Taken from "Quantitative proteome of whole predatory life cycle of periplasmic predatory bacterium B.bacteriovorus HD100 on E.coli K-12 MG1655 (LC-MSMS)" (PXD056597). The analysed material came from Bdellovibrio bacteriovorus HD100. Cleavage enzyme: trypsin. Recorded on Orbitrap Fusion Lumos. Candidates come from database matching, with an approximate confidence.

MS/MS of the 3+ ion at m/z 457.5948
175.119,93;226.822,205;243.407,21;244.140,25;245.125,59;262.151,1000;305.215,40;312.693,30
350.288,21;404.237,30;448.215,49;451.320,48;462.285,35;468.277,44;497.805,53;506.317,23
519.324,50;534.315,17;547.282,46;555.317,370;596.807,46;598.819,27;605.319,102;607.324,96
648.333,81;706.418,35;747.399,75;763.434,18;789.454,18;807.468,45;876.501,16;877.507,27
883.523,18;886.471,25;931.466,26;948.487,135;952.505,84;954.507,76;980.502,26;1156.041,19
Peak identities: y1+ = 175.119, y2+ = 262.151, y4+ = 448.215, y5+ = 547.282, y6+ = 648.333, y7+ = 747.399, b1+ = 468.277, b2++ = 312.693, b5++ = 462.285, b6++ = 497.805, b7++ = 555.317, y2-H2O+ = 244.140, y2-NH3+ = 245.125, y8-NH3+ = 886.471, b3-NH3+ = 706.418, b4-NH3+ = 807.468, b4-NH3++ = 404.237, cleaved tag = 305.215
Top hit: [+304.2071]-YRVTVADSR
Certainty: 99%
Chemical formula: C53[13C]7H100N16[15N]2O18 | Share of listed intensity explained: 66% | Species: Bdellovibrio bacteriovorus